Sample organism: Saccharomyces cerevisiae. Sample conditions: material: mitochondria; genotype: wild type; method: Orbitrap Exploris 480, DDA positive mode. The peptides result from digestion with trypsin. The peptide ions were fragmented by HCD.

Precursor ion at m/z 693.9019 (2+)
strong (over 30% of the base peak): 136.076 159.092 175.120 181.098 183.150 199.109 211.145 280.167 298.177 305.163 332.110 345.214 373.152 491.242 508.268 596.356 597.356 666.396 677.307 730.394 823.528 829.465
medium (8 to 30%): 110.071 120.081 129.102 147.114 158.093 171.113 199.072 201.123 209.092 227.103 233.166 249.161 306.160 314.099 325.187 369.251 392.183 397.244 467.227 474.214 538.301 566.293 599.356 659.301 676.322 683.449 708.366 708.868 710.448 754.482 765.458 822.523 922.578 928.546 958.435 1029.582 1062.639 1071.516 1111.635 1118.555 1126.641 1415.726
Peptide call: LFPTVVPIM[+15.9949]TPR
Confidence: fairly confident, 90%
Competing matches: nothing close
PTMs: oxidation on M9
Formula: C65H107N15O16S
Theoretical neutral mass: 1385.7741 Da
Precursor mass error: +10.9 ppm
Matched intensity: 21%
Backbone bonds with an ion: 5 of 11
Protein match: ATP-dependent RNA helicase MRH4, mitochondrial (MRH4, P53166)
Precursor neutral mass: 1385.789 Da
Residues the ladder does not order: L1-F2, T4-V5, P7-P11
Marked peaks:
- 730.39: y6
- 175.12: y1
- 666.40: y6-CH4SO
- 829.47: y7
- 120.08: imm. F
- 233.17: a2
- 1029.58: y9
- 158.09: y1-NH3
- 1062.64: y10-CH4SO
- 1126.64: y10